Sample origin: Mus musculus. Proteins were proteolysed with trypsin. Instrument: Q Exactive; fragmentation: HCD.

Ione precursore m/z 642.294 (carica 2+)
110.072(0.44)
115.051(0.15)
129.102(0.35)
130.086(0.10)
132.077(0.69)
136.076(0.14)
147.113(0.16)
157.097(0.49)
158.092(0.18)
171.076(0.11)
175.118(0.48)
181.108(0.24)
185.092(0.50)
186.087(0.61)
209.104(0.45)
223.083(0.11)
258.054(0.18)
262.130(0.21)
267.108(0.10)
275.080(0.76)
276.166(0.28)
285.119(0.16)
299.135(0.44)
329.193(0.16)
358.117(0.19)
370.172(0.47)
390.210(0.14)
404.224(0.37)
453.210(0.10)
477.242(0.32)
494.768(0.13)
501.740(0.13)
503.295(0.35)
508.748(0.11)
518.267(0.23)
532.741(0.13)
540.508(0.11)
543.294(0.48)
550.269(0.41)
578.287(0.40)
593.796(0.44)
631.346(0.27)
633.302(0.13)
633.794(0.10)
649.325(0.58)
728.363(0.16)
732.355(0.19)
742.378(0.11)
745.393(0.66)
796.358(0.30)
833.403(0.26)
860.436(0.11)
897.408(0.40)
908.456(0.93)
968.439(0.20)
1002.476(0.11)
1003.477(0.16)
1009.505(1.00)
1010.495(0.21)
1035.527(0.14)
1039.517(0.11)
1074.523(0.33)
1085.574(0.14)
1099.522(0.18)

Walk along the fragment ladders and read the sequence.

The precursor's neutral mass is 1282.573 Da, given m/z 642.294 and charge 2+.

y ladder from the C-terminus, baseline water + proton = 19.018:
y1 175.118: +156.100 = R
y2 276.166: +101.048 = T
y3 404.224: +128.058 = Q
y4 503.295: +99.071 = V
y5 631.346: +128.051 = Q
y6 745.393: +114.047 = N
y7 908.456: +163.063 = Y
y8 1009.505: +101.049 = T
Intact peptide (MH+) less the final y ion: 274.08 = a gap that could be C(+57.02) + N

These steps get as far as (274.08 Da)TYNQVQTR, leaving the gaps open.

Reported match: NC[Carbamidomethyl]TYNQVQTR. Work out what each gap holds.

- NC[Carbamidomethyl]: calculated 274.074, observed 274.08
Peptide mass: 1282.572 Da (calculated).

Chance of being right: 0.99
Fragment assignments:
* 175.118 = y1
* 276.166 = y2
* 404.224 = y3
* 503.295 = y4
* 631.346 = y5
* 745.393 = y6
* 908.456 = y7
* 1009.505 = y8
* 275.080 = b2
* 158.092 = y1-NH3
* 728.363 = y6-NH3
* 258.054 = b2-NH3
* 358.117 = b3-H2O
* 136.076 = imm Y